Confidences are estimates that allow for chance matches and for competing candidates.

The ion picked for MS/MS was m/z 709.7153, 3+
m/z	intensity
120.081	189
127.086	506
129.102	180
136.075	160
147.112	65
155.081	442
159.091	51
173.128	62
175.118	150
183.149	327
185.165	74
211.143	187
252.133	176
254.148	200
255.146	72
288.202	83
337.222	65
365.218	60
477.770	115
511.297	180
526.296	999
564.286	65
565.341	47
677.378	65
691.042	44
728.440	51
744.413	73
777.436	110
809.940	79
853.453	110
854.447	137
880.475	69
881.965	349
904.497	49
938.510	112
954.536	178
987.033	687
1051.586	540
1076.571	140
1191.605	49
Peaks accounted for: y(1) +R 175.12, y(5) 511.30, y(10) 1076.57, y(15)++ 809.94, y(16)++ +S 853.45, y(17)++ +G 881.97, y(18)++ +L 938.51, y(19)++ +P 987.03, b(2) +GP 155.08, b(3) +P 252.13, b(4) +L 365.22, y(2)-NH3 255.15, a(2) 127.09, a(4) 337.22, int(PL-CO) 183.15, int(PL) 211.14
First choice: GPPLGSMAALRPPLEEPAAPR
Posterior probability: 90%
Lower-ranked matches: -
Theoretical neutral mass: 2126.1306 Da
Error: -3.1 ppm
Organism: Mus musculus
Peptide ends: one end was not made by the enzyme
Stretches of unproven order: G1-P2, M7-R11, P12-E16, P17-P20

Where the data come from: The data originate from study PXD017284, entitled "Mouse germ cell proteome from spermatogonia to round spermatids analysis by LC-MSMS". The sample was prepared from Mus musculus. Enzymatic digestion was performed using trypsin. Fragment spectra were generated by HCD and measured on Q Exactive HF.